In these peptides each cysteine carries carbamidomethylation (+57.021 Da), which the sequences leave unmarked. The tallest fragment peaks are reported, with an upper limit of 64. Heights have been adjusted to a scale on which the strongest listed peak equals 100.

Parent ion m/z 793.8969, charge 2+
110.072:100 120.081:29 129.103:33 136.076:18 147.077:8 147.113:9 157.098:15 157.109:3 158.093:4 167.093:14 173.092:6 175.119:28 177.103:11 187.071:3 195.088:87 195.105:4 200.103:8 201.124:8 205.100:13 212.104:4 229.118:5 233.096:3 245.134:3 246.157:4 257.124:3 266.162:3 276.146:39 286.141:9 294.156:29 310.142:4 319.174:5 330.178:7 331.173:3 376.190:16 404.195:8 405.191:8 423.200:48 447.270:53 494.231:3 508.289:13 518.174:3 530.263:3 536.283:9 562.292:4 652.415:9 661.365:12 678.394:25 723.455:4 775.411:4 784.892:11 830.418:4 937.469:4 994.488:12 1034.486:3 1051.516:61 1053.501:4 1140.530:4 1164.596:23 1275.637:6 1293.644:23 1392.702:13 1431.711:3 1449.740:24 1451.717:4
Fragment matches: 110.072 [immonium H] | 120.081 [immonium F] | 129.103 [GV-CO internal] | 157.098 [GV internal] | 157.109 [y1-H2O] | 158.093 [y1-NH3] | 167.093 [a2] | 175.119 [y1] | 195.088 [b2] | 201.124 [VE-CO internal] | 229.118 [VE internal] | 266.162 [a3] | 276.146 [b3-H2O] | 286.141 [GVE internal] | 294.156 [b3] | 319.174 [y3] | 376.190 [FEV internal] | 405.191 [b4-H2O] | 423.200 [b4] | 447.270 [y4] | 508.289 [a5] | 536.283 [b5] | 562.292 [y5] | 661.365 [y6] | 784.892 [precursor-H2O²⁺] | 937.469 [y8] | 994.488 [y9] | 1034.486 [y10-NH3] | 1051.516 [y10] | 1140.530 [b11] | 1164.596 [y11] | 1275.637 [y12-H2O] | 1293.644 [y12] | 1392.702 [y13] | 1431.711 [y14-H2O] | 1449.740 [y14]
Potential peptides:
1. HGVEIGGFEVDKSGR [0.99]
Elemental formula: C68H107N21O23; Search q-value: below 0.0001; Residues whose order the peaks leave open: F8-E9, S13-G14

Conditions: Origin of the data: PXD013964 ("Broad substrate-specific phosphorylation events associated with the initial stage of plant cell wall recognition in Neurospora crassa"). The material is from Neurospora crassa. Recorded for this sample: strain: FGSC 2489; genotype: wild type; medium: Vogel's salts, pre-grown on 2% sucrose; treatment: D-galacturonic acid + L-rhamnose; dose: 1 mM each; time: 2 minute. The protease used was trypsin. MS instrument: Q Exactive.